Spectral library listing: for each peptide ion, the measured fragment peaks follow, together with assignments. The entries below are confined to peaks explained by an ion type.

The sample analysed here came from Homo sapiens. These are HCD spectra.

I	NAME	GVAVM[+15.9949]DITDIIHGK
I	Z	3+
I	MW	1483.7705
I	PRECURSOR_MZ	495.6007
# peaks
(129.103 100%) "a2"
(783.442 54%) "y7"
(341.196 36%) "y3"
(157.098 34%) "b2"
(143.119 26%) "internal VA-CO"
(201.125 26%) "internal DI-CO"
(1011.554 26%) "y9"
(263.072 22%) "internal M[+15.9949]D"
(229.120 18%) "internal DI"
(454.280 17%) "y4"
(579.799 17%) "y10 2+"
(682.393 17%) "y6"
(204.136 15%) "y2"
(228.136 14%) "b3"
(896.525 14%) "y8"
(433.178 14%) "internal AVM[+15.9949]D"
(171.114 14%) "internal VA"
(567.367 14%) "y5"
(376.156 12%) "internal M[+15.9949]DI"
(318.151 8%) "internal AVM[+15.9949]"
(110.072 8%) "Imm-H"
(547.801 8%) "y10-CH4SO 2+"
(362.141 8%) "internal VM[+15.9949]D"
(1158.596 7%) "y10"
(323.184 5%) "y3-H2O"
(506.279 5%) "y9 2+"
(195.090 4%) "internal HG"
(247.112 4%) "internal VM[+15.9949]"
(597.334 4%) "y11-CH4SO 2+"
(251.152 4%) "internal IH"
(147.114 4%) "y1"
(664.846 3%) "y12 2+"
(330.169 3%) "internal DIT"
(765.433 3%) "y7-H2O"
(629.333 3%) "y11 2+"
(570.798 3%) "y10-H2O 2+"
Estimated confidence: very high, 99%

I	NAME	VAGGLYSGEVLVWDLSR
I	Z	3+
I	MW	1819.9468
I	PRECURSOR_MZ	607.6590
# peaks
(676.344 100%) "y5"
(375.237 57%) "y3"
(490.265 50%) "y4"
(775.413 49%) "y6"
(175.120 25%) "y1"
(888.495 22%) "y7"
(159.092 22%) "Imm-W"
(834.401 19%) "b9"
(185.166 13%) "internal VL-CO"
(143.119 12%) "a2"
(262.152 12%) "y2"
(136.076 10%) "Imm-Y"
(933.473 10%) "b10"
(171.113 10%) "b2"
(816.391 9%) "b9-H2O"
(330.162 9%) "y5-NH3 2+"
(245.126 7%) "y2-NH3"
(302.116 7%) "internal WD"
(158.093 6%) "y1-NH3"
(213.160 6%) "internal VL"
(659.316 6%) "y5-NH3"
(561.306 5%) "b6"
(299.172 5%) "internal AGGL"
(357.225 5%) "y3-H2O"
(401.183 5%) "internal VWD"
(187.072 5%) "internal GE"
(358.211 5%) "y3-NH3"
(201.124 4%) "internal LS"
(228.135 4%) "b3"
(915.459 4%) "b10-H2O"
(398.240 4%) "b5"
(274.105 4%) "internal SGE"
(370.247 4%) "a5"
(229.119 4%) "internal EV"
(533.309 3%) "a6"
(806.406 3%) "a9"
(1046.559 3%) "b11"
Estimated confidence: very high, 99%

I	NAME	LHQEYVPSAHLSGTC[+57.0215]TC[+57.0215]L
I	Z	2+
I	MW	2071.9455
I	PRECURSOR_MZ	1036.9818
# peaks
(1303.579 100%) "y12"
(770.383 59%) "b6"
(251.150 55%) "b2"
(1402.654 22%) "y13"
(671.314 20%) "b5"
(379.208 18%) "b3"
(1805.767 16%) "y16-NH3"
(508.252 16%) "b4"
(1822.797 15%) "y16"
(1565.704 14%) "y14"
(1694.747 13%) "y15"
(980.442 13%) "y17 2+"
(742.389 12%) "a6"
(971.920 10%) "y17-NH3 2+"
(753.361 6%) "b6-NH3"
(1025.496 6%) "b9"
(1285.552 5%) "y12-H2O"
(1048.453 5%) "y9"
(223.156 5%) "a2"
(292.133 5%) "y2"
(911.402 5%) "y8"
(752.369 5%) "b6-H2O"
(553.210 5%) "y4"
(1275.645 4%) "b11"
(882.406 3%) "b16-H2O 2+"
(258.109 3%) "internal QE"
(266.124 3%) "internal HQ"
(520.241 3%) "internal QEYV"
(274.119 3%) "y2-H2O"
Estimated confidence: very high, 99%